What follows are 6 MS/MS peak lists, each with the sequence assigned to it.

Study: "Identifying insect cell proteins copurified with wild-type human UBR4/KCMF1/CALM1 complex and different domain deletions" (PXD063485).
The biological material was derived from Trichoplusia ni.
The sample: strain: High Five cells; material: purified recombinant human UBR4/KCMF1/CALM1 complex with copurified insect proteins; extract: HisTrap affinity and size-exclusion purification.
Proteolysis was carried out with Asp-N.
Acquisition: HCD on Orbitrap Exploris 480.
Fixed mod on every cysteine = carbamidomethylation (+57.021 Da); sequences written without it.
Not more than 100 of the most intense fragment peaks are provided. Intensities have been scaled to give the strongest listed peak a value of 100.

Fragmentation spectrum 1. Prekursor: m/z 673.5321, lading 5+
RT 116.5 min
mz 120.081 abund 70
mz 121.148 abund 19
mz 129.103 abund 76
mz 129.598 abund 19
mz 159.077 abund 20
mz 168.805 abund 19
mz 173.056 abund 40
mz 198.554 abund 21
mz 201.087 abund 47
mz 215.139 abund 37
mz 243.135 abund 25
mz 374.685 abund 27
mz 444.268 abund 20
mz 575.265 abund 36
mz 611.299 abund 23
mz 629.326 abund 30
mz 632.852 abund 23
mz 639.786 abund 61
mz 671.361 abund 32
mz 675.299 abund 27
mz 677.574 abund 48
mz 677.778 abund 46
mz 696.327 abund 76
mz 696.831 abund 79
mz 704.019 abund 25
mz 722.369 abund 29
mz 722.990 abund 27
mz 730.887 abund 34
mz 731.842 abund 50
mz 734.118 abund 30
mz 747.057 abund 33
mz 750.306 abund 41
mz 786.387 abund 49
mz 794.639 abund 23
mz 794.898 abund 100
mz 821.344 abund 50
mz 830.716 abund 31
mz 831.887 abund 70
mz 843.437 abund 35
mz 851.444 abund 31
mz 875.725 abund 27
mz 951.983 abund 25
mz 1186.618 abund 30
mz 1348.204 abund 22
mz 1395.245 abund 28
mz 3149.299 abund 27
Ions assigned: 794.898 -> y15++; 851.444 -> y16++ +I; 750.306 -> b6; 821.344 -> b7 +A; 575.265 -> b10++ +KAE; 639.786 -> b11++ +E; 696.327 -> b12++ +I; 731.842 -> b13++ +A; 831.887 -> b15++ +AE; 173.056 -> y2-NH3; 1186.618 -> y11-NH3; 629.326 -> y12-NH3++; 786.387 -> y15-NH3++; 696.831 -> b12++ isotope
Top candidate: DYRDAEAKAEEIAAEIENAASSKARIELENG
Est. probability: 90%
Matched intensity: 43% | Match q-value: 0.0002 | Protein's organism: Trichoplusia ni

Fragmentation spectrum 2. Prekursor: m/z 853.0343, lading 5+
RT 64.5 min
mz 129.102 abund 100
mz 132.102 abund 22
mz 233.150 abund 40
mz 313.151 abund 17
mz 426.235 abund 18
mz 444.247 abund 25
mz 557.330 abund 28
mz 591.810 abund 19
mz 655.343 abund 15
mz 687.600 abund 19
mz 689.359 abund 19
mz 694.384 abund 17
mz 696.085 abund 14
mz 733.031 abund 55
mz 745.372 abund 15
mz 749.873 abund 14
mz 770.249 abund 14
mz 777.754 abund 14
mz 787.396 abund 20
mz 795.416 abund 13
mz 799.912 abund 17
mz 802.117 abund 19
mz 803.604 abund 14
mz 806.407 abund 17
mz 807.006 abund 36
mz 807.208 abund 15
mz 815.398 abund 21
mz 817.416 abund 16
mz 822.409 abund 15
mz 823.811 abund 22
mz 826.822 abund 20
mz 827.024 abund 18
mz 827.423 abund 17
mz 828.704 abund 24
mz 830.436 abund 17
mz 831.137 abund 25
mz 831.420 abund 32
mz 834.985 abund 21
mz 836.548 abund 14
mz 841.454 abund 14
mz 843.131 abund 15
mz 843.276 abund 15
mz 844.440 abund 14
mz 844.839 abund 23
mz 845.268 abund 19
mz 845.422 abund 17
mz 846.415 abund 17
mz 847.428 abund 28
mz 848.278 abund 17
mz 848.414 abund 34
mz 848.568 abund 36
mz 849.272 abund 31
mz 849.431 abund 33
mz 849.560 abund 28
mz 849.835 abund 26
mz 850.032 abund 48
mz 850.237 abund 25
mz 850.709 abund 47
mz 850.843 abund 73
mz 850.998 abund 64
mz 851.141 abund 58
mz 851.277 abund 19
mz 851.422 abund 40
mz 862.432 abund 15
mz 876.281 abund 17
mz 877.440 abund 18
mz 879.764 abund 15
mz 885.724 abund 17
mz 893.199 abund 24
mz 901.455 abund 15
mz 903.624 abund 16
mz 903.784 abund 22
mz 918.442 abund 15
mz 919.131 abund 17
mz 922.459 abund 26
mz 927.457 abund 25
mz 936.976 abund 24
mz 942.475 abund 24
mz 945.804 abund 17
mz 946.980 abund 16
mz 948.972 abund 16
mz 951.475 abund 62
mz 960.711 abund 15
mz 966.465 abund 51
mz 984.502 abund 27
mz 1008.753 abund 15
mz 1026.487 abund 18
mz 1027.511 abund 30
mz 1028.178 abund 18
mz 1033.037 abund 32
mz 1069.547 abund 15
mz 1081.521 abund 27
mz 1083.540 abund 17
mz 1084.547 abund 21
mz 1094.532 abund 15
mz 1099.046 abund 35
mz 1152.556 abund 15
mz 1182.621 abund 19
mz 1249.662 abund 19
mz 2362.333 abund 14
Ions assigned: 132.102 -> y1 +L; 233.150 -> y2 +T; 1083.540 -> y9; 1182.621 -> y10 +V; 591.810 -> y10++; 984.502 -> y18++; 1033.037 -> y19++ +P; 444.247 -> b4; 557.330 -> b5 +I; 694.384 -> b6 +H; 1249.662 -> b11; 689.359 -> b12++ +Q; 966.465 -> b17++; 1099.046 -> b19++ +HK; 733.031 -> b19+++; 903.784 -> b24+++; 927.457 -> b25+++ +A; 817.416 -> y15-H2O++; 313.151 -> b3-H2O; 426.235 -> b4-H2O; 799.912 -> b14-NH3++; 1026.487 -> b18-NH3++; 849.431 -> parent-H2O^5; 1084.547 -> y9 isotope
Top candidate: DSKLIHNLVNDQHTNSDHKPTNTVAAVEVENNKHVETL
Est. probability: 90%
Matched intensity: 25% | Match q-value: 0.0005

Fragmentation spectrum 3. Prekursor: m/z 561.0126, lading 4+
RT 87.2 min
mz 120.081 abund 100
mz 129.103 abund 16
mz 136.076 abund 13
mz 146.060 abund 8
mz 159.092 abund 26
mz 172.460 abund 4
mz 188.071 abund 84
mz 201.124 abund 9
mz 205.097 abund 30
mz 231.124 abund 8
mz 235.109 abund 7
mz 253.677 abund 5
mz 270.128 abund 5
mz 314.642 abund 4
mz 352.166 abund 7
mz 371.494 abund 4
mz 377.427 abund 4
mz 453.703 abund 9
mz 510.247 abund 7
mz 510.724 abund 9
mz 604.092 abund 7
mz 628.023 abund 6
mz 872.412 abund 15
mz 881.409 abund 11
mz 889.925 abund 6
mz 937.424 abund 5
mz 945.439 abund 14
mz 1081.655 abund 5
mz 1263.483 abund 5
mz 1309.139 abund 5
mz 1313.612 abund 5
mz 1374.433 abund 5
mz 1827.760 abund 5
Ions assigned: 205.097 -> y1 +W; 352.166 -> y2 +F; 453.703 -> b7++; 510.724 -> b8++ +N; 881.409 -> b14++; 945.439 -> b15++ +Q; 510.247 -> b4-H2O; 872.412 -> b14-H2O++; 235.109 -> a2; 201.124 -> int(LS); 120.081 -> F immonium; 159.092 -> W immonium
Top candidate: DFKHFCANQEQRLSQFW
Est. probability: 90%
Matched intensity: 54% | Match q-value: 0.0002 | Protein's organism: Trichoplusia ni

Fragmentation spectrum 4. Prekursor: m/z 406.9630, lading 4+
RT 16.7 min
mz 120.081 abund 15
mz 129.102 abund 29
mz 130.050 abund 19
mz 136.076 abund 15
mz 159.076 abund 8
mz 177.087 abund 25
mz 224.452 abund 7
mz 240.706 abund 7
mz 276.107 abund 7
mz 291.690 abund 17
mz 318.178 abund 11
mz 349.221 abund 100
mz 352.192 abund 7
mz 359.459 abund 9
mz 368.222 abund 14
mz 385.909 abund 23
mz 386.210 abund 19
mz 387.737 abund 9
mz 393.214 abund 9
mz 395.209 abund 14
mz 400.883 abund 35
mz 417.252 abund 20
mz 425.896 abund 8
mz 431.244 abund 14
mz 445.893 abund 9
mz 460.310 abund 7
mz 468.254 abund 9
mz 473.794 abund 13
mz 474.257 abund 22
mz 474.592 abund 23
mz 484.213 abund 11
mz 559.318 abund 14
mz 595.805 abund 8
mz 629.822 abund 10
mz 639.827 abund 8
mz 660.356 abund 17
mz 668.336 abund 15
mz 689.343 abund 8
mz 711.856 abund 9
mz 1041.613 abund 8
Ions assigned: 177.087 -> y2 +SA; 130.050 -> b1 +[+42.0106]-S; 639.827 -> b11++; 668.336 -> b12++ +G; 445.893 -> b12+++; 159.076 -> a2; 136.076 -> Y immonium
Top candidate: [+42.0106]-SGGHKHRYKNAGLSA
Est. probability: 90%
Matched intensity: 16% | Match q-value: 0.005 | Protein's organism: Trichoplusia ni

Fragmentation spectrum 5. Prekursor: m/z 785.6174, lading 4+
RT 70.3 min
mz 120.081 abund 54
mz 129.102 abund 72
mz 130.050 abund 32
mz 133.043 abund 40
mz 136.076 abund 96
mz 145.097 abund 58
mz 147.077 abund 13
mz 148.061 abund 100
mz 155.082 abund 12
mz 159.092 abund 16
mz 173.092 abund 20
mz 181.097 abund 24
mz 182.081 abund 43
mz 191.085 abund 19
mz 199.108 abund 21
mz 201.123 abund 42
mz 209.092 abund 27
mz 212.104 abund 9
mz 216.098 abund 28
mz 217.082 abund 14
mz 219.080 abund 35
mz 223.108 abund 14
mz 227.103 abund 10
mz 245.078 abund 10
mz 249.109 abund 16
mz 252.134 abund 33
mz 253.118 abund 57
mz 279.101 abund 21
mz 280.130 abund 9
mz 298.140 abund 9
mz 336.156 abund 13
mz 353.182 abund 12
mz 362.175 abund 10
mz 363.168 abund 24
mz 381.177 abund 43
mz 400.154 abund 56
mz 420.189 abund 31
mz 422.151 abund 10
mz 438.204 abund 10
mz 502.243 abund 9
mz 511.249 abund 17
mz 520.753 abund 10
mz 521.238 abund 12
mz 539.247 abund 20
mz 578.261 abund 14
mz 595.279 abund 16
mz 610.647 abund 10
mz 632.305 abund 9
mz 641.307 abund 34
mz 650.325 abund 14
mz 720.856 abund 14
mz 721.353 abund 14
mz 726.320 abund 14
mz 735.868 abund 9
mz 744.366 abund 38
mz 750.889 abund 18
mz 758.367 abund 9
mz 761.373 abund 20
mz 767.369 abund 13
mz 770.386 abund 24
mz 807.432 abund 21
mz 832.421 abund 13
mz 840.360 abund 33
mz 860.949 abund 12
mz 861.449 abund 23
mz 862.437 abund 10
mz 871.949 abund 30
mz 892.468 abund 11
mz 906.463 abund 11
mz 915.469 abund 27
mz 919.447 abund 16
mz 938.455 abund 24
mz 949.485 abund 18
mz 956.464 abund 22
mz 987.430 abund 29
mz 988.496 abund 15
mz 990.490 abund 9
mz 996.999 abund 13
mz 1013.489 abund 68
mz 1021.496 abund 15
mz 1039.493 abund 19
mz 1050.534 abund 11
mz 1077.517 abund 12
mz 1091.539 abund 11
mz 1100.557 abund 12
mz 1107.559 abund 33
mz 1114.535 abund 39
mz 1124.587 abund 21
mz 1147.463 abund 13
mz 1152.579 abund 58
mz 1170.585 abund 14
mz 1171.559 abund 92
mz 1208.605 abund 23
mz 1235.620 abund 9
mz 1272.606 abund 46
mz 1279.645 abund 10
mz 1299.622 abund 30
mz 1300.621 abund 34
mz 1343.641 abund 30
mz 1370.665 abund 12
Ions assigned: 148.061 -> y1 +E; 279.101 -> y2 +M; 595.279 -> y5 +KST; 298.140 -> y5++; 726.320 -> y6 +M; 840.360 -> y7 +N; 987.430 -> y8 +F; 1147.463 -> y9 +C; 245.078 -> b2 +DE; 758.367 -> b6; 1100.557 -> b9 +TIQ; 750.889 -> b13++; 807.432 -> b14++ +L; 871.949 -> b15++ +E; 915.469 -> b16++ +S; 610.647 -> b16+++; 996.999 -> b17++ +Y; 767.369 -> b19+++ +CF; 130.050 -> y1-H2O; 906.463 -> b16-H2O++; 988.496 -> b17-NH3++; 217.082 -> a2; 422.151 -> int(CFN); 120.081 -> F immonium; 133.043 -> C(cam) immonium; 136.076 -> Y immonium
Top candidate: DEKQKETIQSKNALESYCFNMKSTME
Est. probability: 99%
Matched intensity: 27% | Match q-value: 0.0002

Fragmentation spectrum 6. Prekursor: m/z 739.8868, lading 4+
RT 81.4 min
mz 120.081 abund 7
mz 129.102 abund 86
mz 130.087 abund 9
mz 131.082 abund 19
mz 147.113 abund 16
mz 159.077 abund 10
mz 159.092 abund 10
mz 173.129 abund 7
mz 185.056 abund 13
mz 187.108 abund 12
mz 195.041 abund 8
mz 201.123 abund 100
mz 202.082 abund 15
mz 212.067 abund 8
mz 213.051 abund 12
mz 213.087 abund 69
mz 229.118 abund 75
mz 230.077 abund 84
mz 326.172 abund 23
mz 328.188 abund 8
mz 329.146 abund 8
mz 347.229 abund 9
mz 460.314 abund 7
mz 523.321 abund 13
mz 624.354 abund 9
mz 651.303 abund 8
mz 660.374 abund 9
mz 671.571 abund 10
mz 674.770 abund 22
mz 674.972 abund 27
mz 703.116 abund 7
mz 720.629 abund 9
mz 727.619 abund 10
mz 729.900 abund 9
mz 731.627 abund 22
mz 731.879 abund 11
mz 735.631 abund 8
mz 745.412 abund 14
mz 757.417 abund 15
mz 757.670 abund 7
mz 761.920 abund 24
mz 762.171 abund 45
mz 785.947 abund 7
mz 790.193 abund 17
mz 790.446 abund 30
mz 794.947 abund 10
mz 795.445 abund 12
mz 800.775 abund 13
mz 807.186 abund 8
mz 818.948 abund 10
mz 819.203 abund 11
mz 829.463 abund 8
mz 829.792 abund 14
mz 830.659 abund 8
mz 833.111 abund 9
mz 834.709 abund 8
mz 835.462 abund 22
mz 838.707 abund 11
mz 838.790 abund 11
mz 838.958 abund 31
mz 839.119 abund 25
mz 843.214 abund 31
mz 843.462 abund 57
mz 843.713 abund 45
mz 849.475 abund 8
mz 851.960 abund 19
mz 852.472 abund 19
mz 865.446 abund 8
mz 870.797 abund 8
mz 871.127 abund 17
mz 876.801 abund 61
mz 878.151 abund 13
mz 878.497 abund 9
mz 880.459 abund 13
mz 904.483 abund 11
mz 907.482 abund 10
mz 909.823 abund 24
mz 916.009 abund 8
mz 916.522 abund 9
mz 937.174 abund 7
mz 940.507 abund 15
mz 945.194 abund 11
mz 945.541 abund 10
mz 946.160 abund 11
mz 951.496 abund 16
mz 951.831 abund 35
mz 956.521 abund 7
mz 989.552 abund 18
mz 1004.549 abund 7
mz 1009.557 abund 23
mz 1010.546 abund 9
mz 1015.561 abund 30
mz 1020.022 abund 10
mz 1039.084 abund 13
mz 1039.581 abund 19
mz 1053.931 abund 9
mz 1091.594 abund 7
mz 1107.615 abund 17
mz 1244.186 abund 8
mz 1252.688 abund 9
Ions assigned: 147.113 -> y1 +K; 347.229 -> y3 +SL; 460.314 -> y4 +L; 745.412 -> y12++; 794.947 -> y13++ +V; 851.960 -> y14++ +N; 916.009 -> y15++ +K; 989.552 -> y16++ +F; 1039.084 -> y17++ +V; 1107.615 -> y18++ +H; 800.775 -> y19+++ +W; 838.790 -> y20+++ +N; 876.801 -> y21+++ +N; 909.823 -> y22+++ +V; 230.077 -> b2 +DN; 329.146 -> b3 +V; 129.102 -> y1-H2O; 130.087 -> y1-NH3; 785.947 -> y13-H2O++; 843.462 -> y14-NH3++; 212.067 -> b2-H2O; 213.051 -> b2-NH3; 202.082 -> a2; 735.631 -> parent-NH3++++; 120.081 -> F immonium; 159.092 -> W immonium; 795.445 -> y13++ isotope; 839.119 -> y20+++ isotope; 1039.581 -> y17++ isotope
Top candidate: DNVNNWHVFKNVCERTQNKLLSLK
Est. probability: 99%
Matched intensity: 33% | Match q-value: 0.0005 | Protein's organism: Trichoplusia ni